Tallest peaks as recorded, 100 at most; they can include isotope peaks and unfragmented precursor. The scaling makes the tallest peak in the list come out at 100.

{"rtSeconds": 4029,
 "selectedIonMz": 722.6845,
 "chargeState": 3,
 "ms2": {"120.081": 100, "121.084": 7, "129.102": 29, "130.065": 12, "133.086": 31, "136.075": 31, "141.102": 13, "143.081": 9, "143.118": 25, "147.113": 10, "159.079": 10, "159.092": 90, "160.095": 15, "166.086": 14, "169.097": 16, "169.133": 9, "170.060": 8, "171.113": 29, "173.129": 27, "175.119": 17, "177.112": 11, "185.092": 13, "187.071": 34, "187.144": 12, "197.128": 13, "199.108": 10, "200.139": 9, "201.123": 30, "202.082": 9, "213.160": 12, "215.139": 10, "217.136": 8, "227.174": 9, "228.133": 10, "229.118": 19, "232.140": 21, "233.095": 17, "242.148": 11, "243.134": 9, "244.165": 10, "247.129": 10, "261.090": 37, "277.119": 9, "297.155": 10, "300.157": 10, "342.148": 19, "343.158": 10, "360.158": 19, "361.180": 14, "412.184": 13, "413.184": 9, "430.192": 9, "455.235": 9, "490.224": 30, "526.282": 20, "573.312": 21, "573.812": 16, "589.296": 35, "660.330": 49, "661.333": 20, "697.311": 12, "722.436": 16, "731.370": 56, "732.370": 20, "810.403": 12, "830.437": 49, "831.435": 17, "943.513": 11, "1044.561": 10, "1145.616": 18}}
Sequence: EMVLADDNFSTIVAAVEEGR
Match probability: 0.99
Molecular formula: C92H148N24O34S
Matched intensity: 42%
Cleavages seen: 12 of 19
Observed mass: 2165.032 Da
Termini: one end was not made by the enzyme
Fragment annotation:
  120.081 F immonium
  731.370 y7
  660.330 y6
  830.437 y8
  261.090 b2
  589.296 y5
  490.224 y4
  232.140 y2
  732.370 y7 isotope
  661.333 y6 isotope
  360.158 b3
  342.148 b3-H2O
  233.095 a2
  831.435 y8 isotope
  175.119 y1
  361.180 y3
  242.148 int. VAA
  943.513 y9
  300.157 int. LAD
  1044.561 y10
  455.235 b4-H2O
  121.084 F immonium isotope

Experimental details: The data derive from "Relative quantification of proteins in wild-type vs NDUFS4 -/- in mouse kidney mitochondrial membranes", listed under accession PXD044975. Biological source: Mus musculus. Sample conditions: material: kidney mitochondrial membranes; genotype: wild type; health: healthy; time: age 4-5 weeks. Cleaved with trypsin. Setup: Q Exactive HF, HCD.